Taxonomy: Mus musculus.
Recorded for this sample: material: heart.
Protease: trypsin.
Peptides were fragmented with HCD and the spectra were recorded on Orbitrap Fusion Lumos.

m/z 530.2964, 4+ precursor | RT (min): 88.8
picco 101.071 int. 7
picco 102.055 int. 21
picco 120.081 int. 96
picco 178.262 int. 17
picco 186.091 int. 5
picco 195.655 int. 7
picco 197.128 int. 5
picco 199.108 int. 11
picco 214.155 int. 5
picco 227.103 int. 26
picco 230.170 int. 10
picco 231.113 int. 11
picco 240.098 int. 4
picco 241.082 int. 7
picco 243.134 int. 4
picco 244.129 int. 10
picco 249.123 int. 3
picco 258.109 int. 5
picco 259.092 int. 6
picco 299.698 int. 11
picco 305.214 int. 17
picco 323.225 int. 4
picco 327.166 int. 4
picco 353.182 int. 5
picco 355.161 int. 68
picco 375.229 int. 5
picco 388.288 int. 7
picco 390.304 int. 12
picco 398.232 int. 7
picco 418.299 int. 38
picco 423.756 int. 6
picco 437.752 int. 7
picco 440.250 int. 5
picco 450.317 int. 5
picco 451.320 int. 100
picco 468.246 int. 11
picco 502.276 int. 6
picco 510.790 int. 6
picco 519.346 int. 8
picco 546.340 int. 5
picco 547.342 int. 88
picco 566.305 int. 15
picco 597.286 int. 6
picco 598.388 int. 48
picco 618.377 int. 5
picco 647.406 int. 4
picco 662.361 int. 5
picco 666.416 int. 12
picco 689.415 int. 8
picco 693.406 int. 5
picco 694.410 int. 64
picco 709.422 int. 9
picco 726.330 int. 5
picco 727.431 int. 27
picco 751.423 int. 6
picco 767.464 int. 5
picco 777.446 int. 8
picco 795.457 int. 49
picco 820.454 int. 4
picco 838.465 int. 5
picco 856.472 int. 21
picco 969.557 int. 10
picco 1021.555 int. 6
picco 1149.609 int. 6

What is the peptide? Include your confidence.
(+304.21)-IEFTPEQIEEFK(+304.21)
Probability: 99%

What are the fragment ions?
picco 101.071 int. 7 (imm(Q))
picco 102.055 int. 21 (imm(E))
picco 120.081 int. 96 (imm(F))
picco 178.262 int. 17 (none)
picco 186.091 int. 5 (none)
picco 195.655 int. 7 (none)
picco 197.128 int. 5 (none)
picco 199.108 int. 11 (internal TP)
picco 214.155 int. 5 (none)
picco 227.103 int. 26 (internal PE)
picco 230.170 int. 10 (none)
picco 231.113 int. 11 (internal FT-18)
picco 240.098 int. 4 (internal EQ-18)
picco 241.082 int. 7 (internal EE-18)
picco 243.134 int. 4 (internal IE)
picco 244.129 int. 10 (none)
picco 249.123 int. 3 (internal FT)
picco 258.109 int. 5 (internal EQ)
picco 259.092 int. 6 (internal EE)
picco 299.698 int. 11 (y2^2)
picco 305.214 int. 17 (intact tag)
picco 323.225 int. 4 (none)
picco 327.166 int. 4 (none)
picco 353.182 int. 5 (none)
picco 355.161 int. 68 (internal PEQ)
picco 375.229 int. 5 (none)
picco 388.288 int. 7 (none)
picco 390.304 int. 12 (a1)
picco 398.232 int. 7 (none)
picco 418.299 int. 38 (b1)
picco 423.756 int. 6 (none)
picco 437.752 int. 7 (none)
picco 440.250 int. 5 (none)
picco 450.317 int. 5 (none)
picco 451.320 int. 100 (y1)
picco 468.246 int. 11 (internal PEQI)
picco 502.276 int. 6 (none)
picco 510.790 int. 6 (none)
picco 519.346 int. 8 (a2)
picco 546.340 int. 5 (none)
picco 547.342 int. 88 (b2)
picco 566.305 int. 15 (none)
picco 597.286 int. 6 (internal PEQIE)
picco 598.388 int. 48 (y2)
picco 618.377 int. 5 (none)
picco 647.406 int. 4 (none)
picco 662.361 int. 5 (y8^2)
picco 666.416 int. 12 (a3)
picco 689.415 int. 8 (none)
picco 693.406 int. 5 (none)
picco 694.410 int. 64 (b3)
picco 709.422 int. 9 (y3-18)
picco 726.330 int. 5 (internal PEQIEE)
picco 727.431 int. 27 (y3)
picco 751.423 int. 6 (none)
picco 767.464 int. 5 (a4)
picco 777.446 int. 8 (b4-18)
picco 795.457 int. 49 (b4)
picco 820.454 int. 4 (none)
picco 838.465 int. 5 (y4-18)
picco 856.472 int. 21 (y4)
picco 969.557 int. 10 (y5)
picco 1021.555 int. 6 (b6)
picco 1149.609 int. 6 (b7)

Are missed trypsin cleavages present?
No, none.

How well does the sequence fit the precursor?
Theoretical m/z 530.2958; mass error +1.1 ppm.

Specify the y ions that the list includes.
y1, y2, y3, y4, y5 and y8.